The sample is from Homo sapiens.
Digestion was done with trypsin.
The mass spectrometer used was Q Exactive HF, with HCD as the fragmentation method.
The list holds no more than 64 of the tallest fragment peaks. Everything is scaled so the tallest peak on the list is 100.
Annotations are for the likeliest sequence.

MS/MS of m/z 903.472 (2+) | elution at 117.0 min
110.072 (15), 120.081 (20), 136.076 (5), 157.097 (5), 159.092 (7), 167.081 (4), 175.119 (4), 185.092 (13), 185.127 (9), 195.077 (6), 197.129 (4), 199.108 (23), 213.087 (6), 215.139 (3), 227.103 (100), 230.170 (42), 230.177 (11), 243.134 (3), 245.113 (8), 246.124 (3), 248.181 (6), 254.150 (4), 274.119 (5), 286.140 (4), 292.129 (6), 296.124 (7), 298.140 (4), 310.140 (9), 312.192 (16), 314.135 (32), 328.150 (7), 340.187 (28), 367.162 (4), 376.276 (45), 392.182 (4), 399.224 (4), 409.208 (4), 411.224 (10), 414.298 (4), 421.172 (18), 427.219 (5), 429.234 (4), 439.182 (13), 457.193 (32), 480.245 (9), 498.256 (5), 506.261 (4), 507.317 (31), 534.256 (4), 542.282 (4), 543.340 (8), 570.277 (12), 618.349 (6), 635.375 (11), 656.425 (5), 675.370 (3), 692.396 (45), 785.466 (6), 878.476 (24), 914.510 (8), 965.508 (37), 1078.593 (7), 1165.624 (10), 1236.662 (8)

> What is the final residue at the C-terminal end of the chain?
Lysine, i.e. K.

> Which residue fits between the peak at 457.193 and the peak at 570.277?
The observed gap, 113.084, agrees with the residue mass of leucine or isoleucine (L/I), 113.084.

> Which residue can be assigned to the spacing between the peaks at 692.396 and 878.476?
Between the peaks lies a gap of 186.080, matching tryptophan (W), for which the residue mass is 186.079.

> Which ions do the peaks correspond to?
y1 +K(+229.16) (376.276); y2 +M (507.317); y3 +Q (635.375); y4 +G (692.396); y5 +W (878.476); y6 +S (965.508); y7 +L (1078.593); y8 +S (1165.624); y9 +A (1236.662); y10^2+ +I (675.370); b3 +(+42.01)-TSP (328.150); b4 +E (457.193); b5 +I (570.277); y3-NH3 (618.349); b2-H2O (213.087); b3-H2O (310.140); b4-H2O (439.182); a5 (542.282); internal SPE-H2O (296.124); internal SPE (314.135); internal PEI (340.187); internal PEIA (411.224); internal SPEI (427.219); internal PEIAS (498.256); imm W (159.092); intact tag (230.170)

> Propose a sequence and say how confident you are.
(+42.01)-TSPEIASLSWGQMK(+229.16), probability 0.99